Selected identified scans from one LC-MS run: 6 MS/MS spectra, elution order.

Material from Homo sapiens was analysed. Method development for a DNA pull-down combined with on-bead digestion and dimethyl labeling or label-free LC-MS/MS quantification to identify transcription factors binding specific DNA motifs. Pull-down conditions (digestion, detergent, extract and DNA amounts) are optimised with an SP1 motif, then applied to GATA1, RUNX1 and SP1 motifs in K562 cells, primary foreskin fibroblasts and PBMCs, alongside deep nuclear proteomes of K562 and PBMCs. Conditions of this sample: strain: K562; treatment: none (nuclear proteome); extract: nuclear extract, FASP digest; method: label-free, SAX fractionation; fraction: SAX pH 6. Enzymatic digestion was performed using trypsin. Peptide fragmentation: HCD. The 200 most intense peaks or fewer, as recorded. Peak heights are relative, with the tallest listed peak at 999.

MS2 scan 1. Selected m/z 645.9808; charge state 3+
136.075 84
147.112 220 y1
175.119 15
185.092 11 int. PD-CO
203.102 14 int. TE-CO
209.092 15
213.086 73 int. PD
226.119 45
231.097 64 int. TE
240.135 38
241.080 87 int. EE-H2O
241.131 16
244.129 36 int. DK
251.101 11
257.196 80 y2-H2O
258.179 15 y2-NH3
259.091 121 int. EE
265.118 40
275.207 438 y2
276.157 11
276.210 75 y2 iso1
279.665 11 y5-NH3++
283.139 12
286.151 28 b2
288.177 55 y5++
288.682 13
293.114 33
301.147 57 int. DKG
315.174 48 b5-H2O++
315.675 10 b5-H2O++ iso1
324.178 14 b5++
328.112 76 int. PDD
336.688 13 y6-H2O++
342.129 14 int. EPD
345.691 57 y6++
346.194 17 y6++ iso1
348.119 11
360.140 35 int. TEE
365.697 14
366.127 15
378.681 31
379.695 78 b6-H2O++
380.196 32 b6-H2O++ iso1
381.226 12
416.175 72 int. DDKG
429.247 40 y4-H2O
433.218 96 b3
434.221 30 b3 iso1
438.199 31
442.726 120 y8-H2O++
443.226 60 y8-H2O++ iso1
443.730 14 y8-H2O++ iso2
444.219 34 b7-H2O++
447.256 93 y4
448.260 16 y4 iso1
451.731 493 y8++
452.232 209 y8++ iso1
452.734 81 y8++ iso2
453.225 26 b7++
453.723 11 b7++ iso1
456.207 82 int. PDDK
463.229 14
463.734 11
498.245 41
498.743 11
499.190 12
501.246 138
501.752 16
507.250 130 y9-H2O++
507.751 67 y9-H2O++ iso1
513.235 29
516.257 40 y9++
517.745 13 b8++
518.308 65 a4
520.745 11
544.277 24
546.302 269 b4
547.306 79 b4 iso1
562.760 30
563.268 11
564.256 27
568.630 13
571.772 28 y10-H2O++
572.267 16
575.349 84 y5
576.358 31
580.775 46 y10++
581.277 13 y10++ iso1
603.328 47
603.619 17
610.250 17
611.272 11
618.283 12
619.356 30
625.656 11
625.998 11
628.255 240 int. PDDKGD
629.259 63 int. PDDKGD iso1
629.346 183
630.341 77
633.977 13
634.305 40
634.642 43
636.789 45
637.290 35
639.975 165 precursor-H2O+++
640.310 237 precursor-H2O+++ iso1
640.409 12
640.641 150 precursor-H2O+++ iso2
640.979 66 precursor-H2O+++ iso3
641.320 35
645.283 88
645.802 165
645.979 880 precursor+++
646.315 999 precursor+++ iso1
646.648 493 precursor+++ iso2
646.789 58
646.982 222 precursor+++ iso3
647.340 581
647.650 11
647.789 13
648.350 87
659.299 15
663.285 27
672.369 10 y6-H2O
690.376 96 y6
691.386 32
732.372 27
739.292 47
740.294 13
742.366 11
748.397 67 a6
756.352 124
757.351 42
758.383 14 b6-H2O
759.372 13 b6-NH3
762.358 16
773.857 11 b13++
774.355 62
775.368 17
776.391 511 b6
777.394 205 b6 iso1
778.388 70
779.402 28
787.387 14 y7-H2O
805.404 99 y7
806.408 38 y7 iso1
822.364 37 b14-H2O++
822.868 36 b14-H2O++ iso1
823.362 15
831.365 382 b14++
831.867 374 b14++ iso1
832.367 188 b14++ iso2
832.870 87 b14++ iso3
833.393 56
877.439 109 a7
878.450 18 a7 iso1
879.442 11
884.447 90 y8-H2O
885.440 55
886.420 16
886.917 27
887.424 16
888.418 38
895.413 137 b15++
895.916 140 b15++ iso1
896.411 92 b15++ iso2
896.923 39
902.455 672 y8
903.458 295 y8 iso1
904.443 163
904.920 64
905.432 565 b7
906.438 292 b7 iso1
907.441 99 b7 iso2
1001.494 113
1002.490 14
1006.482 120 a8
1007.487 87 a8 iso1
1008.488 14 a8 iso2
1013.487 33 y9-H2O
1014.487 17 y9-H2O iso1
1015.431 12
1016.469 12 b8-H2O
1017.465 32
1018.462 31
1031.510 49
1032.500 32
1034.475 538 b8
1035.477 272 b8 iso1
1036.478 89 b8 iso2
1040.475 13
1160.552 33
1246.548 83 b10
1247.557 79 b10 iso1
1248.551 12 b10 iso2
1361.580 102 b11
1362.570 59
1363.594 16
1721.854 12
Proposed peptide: REFLTEEEPDDKGDKK
Estimated probability: 99%
Chemical formula: C82H130N22O32
Calculated monoisotopic mass: 1934.9222 Da
Explained intensity: 78%
From protein: Cyclin-dependent kinase 8 (CDK8, P49336)

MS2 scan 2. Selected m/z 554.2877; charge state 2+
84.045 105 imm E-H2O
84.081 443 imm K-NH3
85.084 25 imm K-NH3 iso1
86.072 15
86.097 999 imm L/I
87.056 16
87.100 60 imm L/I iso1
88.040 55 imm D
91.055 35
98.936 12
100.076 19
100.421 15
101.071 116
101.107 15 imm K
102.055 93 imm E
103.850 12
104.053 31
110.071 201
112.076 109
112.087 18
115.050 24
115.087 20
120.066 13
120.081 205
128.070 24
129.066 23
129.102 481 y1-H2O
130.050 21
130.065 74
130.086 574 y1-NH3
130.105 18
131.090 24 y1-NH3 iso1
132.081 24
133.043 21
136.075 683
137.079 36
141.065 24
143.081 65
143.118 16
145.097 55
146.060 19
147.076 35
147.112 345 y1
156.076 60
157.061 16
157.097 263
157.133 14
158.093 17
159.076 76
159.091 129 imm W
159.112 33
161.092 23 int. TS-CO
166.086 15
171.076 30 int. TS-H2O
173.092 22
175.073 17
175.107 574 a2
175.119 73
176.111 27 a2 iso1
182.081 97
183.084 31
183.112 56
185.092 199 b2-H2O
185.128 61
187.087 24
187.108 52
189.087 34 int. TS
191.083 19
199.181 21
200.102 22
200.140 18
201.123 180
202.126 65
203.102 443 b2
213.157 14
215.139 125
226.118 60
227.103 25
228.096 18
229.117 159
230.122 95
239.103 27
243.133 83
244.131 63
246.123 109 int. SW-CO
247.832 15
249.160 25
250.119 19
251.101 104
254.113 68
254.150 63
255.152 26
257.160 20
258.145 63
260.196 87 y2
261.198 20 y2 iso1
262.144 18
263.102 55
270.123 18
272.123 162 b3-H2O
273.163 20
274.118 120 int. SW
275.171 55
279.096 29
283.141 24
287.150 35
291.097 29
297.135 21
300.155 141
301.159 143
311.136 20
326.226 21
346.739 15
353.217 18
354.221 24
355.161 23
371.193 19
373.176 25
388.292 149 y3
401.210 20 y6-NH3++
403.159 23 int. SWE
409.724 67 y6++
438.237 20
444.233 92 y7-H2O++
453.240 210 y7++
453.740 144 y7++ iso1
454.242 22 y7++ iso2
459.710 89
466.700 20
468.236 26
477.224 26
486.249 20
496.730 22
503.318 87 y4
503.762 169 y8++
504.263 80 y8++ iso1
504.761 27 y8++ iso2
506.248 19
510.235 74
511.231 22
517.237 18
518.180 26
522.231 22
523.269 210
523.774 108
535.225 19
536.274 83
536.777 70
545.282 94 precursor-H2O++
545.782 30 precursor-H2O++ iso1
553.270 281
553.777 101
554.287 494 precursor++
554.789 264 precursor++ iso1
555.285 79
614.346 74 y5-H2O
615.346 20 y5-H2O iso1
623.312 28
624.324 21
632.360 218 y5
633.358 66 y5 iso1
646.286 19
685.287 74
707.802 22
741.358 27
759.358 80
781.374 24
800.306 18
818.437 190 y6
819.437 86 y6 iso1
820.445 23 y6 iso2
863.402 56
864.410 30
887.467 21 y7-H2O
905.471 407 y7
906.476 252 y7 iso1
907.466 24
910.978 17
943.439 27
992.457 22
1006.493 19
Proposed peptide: TTSWEDKLK
Estimated probability: 99%
Chemical formula: C49H78N12O17
Calculated monoisotopic mass: 1106.5608 Da
Explained intensity: 55%
From protein: Unhealthy ribosome biogenesis protein 2 homolog (URB2, Q14146)

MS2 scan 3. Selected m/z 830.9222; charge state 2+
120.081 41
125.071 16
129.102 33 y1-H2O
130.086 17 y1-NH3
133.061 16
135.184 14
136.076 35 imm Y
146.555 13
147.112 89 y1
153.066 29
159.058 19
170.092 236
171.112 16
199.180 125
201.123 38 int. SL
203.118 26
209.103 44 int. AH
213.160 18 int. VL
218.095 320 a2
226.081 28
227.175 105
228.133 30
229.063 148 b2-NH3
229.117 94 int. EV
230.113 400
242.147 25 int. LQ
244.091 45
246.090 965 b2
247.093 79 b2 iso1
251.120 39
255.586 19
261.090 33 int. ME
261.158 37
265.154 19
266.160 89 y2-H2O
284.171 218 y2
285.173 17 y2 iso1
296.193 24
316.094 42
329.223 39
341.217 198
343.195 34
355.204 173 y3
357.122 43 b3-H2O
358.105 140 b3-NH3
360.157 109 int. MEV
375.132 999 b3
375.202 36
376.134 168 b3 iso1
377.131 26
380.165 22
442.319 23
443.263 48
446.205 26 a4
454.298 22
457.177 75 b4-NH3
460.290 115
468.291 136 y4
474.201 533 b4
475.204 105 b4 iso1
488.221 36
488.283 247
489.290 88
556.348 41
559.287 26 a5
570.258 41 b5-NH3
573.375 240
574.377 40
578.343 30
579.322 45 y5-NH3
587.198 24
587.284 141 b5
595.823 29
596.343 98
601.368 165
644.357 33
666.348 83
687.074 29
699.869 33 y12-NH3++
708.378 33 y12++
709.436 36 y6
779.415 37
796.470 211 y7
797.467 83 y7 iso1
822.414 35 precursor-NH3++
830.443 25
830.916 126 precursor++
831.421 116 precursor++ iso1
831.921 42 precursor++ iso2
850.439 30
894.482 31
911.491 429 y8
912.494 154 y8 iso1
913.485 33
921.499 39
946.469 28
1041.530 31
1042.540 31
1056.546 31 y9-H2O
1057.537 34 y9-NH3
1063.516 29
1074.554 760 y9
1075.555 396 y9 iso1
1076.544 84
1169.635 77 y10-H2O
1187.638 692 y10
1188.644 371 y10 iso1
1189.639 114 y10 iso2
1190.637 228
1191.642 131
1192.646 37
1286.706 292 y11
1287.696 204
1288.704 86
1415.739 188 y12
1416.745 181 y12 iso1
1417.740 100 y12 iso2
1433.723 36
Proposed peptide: NMEVLYDSLQLAHK
Estimated probability: 99%
Chemical formula: C73H117N19O23S
Calculated monoisotopic mass: 1659.8290 Da
Explained intensity: 69%
From protein: DNA polymerase epsilon catalytic subunit A (POLE, Q07864)

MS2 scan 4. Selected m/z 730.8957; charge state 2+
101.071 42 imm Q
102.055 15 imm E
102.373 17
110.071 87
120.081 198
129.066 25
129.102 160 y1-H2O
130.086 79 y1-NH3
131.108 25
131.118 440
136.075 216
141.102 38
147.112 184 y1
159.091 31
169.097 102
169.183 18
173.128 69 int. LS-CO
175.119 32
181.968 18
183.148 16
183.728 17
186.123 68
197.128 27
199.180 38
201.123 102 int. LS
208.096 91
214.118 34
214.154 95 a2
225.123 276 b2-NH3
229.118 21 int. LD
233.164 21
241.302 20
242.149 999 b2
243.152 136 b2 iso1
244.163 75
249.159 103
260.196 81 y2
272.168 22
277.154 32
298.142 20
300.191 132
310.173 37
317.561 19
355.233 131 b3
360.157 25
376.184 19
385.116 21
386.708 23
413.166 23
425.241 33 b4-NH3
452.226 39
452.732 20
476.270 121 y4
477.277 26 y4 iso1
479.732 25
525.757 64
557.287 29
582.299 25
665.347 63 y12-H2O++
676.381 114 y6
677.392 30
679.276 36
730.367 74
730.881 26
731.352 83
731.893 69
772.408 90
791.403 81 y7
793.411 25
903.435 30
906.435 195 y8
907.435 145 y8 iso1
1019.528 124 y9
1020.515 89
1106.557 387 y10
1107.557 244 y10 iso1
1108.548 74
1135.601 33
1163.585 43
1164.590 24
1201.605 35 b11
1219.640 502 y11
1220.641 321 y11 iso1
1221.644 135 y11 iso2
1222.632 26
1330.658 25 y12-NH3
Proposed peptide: LQLSLDDSISEIK
Estimated probability: 99%
Chemical formula: C63H109N15O24
Calculated monoisotopic mass: 1459.7770 Da
Explained intensity: 62%
From protein: E3 SUMO-protein ligase KIAA1586 (KIAA1586, Q9HCI6)

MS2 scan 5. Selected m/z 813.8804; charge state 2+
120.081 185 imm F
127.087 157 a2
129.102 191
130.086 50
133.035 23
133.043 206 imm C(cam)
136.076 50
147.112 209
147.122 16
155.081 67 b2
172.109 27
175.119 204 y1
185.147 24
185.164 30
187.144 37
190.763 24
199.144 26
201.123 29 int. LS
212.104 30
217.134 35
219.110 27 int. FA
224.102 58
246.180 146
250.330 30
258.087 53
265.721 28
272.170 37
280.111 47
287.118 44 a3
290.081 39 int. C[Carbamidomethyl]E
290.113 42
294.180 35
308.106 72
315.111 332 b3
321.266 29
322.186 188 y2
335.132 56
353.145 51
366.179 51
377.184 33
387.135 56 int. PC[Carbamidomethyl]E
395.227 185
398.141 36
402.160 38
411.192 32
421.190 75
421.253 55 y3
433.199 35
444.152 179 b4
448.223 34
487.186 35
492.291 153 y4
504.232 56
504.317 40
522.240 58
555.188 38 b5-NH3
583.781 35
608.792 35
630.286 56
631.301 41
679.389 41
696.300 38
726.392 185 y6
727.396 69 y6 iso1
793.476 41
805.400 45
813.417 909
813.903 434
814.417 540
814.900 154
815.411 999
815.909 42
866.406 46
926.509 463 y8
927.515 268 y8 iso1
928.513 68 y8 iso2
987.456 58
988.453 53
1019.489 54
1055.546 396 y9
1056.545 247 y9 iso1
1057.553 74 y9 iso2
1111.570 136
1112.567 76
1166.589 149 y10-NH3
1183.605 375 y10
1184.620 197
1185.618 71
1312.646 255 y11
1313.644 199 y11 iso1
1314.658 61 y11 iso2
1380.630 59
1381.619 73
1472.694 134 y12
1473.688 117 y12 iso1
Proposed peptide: GPC[Carbamidomethyl]EQELSSFAVFR
Estimated probability: 99%
Chemical formula: C71H107N19O23S
Calculated monoisotopic mass: 1625.7508 Da
Explained intensity: 44%
From protein: Histone-lysine N-methyltransferase 2D (KMT2D, O14686)

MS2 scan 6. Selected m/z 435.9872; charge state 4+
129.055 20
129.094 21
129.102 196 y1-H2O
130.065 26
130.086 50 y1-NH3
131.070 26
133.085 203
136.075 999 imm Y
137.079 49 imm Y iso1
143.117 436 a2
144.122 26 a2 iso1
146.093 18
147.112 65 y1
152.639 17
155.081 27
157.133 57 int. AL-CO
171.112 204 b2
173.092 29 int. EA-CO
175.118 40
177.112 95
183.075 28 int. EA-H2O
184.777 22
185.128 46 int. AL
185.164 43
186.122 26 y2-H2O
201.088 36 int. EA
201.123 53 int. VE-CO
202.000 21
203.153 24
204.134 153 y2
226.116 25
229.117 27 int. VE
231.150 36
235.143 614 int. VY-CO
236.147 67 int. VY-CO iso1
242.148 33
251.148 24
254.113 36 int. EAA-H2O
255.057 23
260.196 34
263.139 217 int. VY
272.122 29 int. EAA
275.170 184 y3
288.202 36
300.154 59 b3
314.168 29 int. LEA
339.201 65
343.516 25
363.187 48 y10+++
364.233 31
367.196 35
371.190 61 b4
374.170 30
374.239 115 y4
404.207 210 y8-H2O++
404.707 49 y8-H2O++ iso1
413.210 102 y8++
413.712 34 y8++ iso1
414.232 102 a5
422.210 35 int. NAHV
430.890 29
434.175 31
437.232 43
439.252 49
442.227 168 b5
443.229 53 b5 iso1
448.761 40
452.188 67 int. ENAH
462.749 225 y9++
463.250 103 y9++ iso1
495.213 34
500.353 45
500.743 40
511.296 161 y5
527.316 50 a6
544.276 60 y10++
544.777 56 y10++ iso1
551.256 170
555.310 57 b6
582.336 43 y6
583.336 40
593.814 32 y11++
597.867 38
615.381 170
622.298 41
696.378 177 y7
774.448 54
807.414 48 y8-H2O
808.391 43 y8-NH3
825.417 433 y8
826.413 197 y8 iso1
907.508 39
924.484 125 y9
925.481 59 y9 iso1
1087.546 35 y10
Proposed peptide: GLEAALVYVENAHVAGK
Estimated probability: 99%
Chemical formula: C78H125N21O24
Calculated monoisotopic mass: 1739.9206 Da
Explained intensity: 78%
From protein: Cytoskeleton-associated protein 5 (CKAP5, Q14008)